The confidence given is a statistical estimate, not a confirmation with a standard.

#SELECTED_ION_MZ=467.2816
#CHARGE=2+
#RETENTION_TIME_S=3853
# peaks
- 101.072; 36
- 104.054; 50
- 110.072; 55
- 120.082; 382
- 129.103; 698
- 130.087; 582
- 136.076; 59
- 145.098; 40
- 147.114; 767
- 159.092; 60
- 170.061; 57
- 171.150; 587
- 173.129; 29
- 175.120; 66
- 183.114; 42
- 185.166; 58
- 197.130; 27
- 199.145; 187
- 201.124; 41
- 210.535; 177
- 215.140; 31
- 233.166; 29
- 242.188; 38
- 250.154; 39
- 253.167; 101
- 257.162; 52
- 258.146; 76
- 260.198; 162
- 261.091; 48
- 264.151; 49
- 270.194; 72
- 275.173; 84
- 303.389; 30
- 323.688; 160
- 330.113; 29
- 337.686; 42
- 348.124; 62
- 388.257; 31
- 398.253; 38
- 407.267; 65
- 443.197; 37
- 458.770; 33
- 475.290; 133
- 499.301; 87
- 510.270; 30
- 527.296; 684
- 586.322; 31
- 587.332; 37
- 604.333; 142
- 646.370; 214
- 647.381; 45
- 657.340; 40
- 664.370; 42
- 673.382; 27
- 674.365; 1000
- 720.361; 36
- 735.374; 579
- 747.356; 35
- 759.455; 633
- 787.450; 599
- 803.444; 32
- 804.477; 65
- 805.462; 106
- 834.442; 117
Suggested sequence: LRQEFLK (prob. 75%); LRQEFIK (prob. 20%)
I/L variants: identical fragment masses.
Assigned peaks, assuming the first:
101.072 → immonium Q
120.082 → immonium F
129.103 → y1-H2O
130.087 → y1-NH3
147.114 → y1
242.188 → y2-H2O
253.167 → b2-NH3
260.198 → y2
264.151 → b4++
270.194 → b2
337.686 → b5++
398.253 → b3
407.267 → y3
458.770 → p-NH3++
499.301 → a4
510.270 → b4-NH3
527.296 → b4
646.370 → a5
657.340 → b5-NH3
664.370 → y5
674.365 → b5
759.455 → a6
787.450 → b6
803.444 → y6-NH3

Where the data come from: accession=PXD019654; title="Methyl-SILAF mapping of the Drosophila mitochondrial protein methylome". The sample was sourced from Drosophila melanogaster. Enzyme: trypsin. Which fragmentation method? HCD.